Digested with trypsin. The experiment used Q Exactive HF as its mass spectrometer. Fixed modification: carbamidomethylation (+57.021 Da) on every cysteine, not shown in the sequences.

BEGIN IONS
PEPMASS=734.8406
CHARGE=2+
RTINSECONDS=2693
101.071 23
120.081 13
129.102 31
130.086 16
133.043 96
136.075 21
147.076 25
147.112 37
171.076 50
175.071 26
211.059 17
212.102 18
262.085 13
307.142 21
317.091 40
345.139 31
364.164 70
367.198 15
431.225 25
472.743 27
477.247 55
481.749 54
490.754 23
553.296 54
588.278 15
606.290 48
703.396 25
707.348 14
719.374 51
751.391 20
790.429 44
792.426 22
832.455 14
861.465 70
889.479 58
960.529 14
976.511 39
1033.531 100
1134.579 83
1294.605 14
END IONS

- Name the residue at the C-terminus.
  Lysine (K).

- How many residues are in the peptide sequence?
  Residue count: 14.

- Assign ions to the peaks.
  129.102 [y1-H2O+] | 130.086 [y1-NH3+] | 133.043 [imm C(cam)] | 147.076 [a2+] | 147.112 [y1+] | 175.071 [b2+] | 262.085 [internal CT] | 307.142 [y2+] | 317.091 [b3-H2O+] | 364.164 [y3+] | 477.247 [y4+] | 588.278 [y5-H2O+] | 606.290 [y5+] | 719.374 [y6+] | 832.455 [y7+] | 889.479 [y8+] | 976.511 [y9+] | 1033.531 [y10+] | 1134.579 [y11+] | 1294.605 [y12+]

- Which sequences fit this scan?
  SSCTGSGLLELGCK
Confidence: very high
Other candidates: none in contention